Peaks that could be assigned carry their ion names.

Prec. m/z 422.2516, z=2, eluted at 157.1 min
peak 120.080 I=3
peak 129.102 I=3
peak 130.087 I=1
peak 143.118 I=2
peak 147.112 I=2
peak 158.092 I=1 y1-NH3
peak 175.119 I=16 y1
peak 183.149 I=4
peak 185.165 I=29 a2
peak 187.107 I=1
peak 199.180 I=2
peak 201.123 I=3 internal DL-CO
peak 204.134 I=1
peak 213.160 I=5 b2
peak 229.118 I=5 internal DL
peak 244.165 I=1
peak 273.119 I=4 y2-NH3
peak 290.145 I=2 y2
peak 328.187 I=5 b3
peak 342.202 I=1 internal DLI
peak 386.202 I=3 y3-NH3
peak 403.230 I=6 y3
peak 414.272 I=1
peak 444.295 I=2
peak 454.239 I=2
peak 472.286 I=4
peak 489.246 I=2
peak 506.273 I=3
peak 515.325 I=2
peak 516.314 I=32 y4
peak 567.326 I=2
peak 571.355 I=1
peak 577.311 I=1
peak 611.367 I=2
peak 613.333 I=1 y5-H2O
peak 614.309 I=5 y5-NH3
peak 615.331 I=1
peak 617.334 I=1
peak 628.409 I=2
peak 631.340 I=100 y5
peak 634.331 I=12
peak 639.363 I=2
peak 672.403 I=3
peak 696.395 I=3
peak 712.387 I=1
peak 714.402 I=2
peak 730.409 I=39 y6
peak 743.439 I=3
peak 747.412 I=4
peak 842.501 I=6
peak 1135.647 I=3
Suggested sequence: IVDLIDR (99%)
Formula: C37H66N10O12
Share of listed intensity explained: 75%
Bonds covered: 6 of 6
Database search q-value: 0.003
Observed mass: 842.489 Da

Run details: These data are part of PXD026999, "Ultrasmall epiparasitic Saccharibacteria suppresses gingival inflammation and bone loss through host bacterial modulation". Species sampled: Schaalia odontolytica. The study asks how association with the ultrasmall epibiont Saccharibacteria (TM7) changes its host bacterium Schaalia odontolytica XH001 and its ability to induce periodontal inflammation. Cell wall proteomes of XH001 cultures with and without the TM7 epibiont (5 biological replicates each) were compared by nanoLC-MS/MS. Sample conditions: material: cell wall; medium: brain heart infusion (BHI) broth; time: 24 h growth; extract: mutanolysin-released cell wall proteins. The proteins were cleaved with trypsin. Instrument of acquisition: Orbitrap Fusion.